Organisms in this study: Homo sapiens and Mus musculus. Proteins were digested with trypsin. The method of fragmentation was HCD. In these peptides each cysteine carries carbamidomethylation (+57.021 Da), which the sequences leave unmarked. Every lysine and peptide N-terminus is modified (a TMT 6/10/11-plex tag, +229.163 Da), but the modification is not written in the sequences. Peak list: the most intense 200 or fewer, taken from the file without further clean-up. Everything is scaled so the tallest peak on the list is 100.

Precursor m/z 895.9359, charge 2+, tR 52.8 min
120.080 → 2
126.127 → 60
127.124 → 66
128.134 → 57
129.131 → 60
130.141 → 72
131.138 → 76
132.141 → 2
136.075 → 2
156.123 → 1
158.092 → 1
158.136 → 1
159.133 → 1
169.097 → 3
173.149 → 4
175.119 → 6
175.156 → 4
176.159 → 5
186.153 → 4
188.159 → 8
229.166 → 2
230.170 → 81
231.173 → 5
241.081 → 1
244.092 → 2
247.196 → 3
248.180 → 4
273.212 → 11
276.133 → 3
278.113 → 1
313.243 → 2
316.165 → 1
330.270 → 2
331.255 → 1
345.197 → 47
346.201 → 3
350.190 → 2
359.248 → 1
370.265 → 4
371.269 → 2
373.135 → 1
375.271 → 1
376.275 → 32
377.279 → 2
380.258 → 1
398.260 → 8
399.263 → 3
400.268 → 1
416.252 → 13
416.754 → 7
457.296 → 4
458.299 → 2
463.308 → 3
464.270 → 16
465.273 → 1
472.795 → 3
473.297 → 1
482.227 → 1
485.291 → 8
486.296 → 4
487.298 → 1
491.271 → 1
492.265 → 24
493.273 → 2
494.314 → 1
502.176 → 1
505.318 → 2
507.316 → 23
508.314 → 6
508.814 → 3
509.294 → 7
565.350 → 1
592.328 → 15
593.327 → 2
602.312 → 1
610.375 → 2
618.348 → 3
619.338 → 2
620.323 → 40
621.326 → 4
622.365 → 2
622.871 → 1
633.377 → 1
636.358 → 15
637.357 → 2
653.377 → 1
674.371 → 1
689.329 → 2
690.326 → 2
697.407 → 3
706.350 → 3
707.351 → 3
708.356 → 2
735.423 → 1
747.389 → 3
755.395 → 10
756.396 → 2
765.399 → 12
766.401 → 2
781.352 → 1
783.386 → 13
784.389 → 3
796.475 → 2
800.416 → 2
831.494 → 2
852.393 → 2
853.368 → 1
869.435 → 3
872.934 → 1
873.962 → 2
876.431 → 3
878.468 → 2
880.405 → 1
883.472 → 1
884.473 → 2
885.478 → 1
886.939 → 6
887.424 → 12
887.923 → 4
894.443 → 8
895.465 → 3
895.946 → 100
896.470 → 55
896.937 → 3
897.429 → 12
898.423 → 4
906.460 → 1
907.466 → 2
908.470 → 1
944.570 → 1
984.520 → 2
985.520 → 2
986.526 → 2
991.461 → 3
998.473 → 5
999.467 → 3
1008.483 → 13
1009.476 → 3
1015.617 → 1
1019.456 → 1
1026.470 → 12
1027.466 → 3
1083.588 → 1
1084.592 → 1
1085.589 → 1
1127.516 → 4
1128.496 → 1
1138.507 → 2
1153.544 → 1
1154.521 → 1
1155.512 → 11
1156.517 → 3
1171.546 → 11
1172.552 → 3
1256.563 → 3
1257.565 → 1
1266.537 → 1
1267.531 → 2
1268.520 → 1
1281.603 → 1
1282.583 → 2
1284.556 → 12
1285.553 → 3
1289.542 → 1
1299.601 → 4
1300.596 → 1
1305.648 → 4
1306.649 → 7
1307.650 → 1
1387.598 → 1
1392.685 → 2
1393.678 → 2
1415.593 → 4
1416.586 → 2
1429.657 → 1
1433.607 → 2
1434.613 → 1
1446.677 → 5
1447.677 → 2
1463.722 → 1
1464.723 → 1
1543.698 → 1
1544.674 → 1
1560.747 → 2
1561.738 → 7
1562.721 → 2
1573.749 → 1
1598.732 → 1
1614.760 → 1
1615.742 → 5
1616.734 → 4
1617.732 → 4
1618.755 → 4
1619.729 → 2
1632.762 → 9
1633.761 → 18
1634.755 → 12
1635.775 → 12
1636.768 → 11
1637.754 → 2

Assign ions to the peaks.
120.080: imm(F)
126.127: reporter
127.124: reporter
128.134: reporter
129.131: reporter
130.141: reporter
131.138: reporter
132.141: reporter M+1
136.075: imm(Y)
230.170: tag ion
231.173: tag ion M+1
244.092: internal NE
276.133: internal FQ
278.113: internal YN
345.197: b1
346.201: b1 M+1
359.248: y1-17
373.135: internal NEE
376.275: y1
377.279: y1 M+1
464.270: a2
465.273: a2 M+1
492.265: b2
493.273: b2 M+1
502.176: internal NEEE
507.316: y2
508.314: y2 M+1
592.328: a3
593.327: a3 M+1
602.312: b3-18
618.348: y3-18
620.323: b3
621.326: b3 M+1
636.358: y3
637.357: y3 M+1
747.389: y4-18
755.395: a4
756.396: a4 M+1
765.399: y4
766.401: y4 M+1
783.386: b4
784.389: b4 M+1
876.431: y5-18
880.405: b5-17
887.424: p-17(2+)
887.923: p-17(2+) M+1
991.461: y6-17
998.473: a6
1008.483: y6
1026.470: b6
1027.466: b6 M+1
1127.516: a7
1153.544: y7-18
1154.521: y7-17
1155.512: b7
1156.517: b7 M+1
1171.546: y7
1172.552: y7 M+1
1256.563: a8
1257.565: a8 M+1
1266.537: b8-18
1267.531: b8-17
1281.603: y8-18
1282.583: y8-17
1284.556: b8
1285.553: b8 M+1
1299.601: y8
1300.596: y8 M+1
1387.598: a9
1415.593: b9
1416.586: b9 M+1
1429.657: y9-17
1446.677: y9
1447.677: y9 M+1

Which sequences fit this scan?
DFQYNEEEMK - 0.99

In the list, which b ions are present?
b1, b2, b3, b4, b6, b7, b8 and b9.

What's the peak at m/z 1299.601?
At m/z 1299.601 the ion is y8, which denotes the last 8 residues (QYNEEEMK), charge 1+.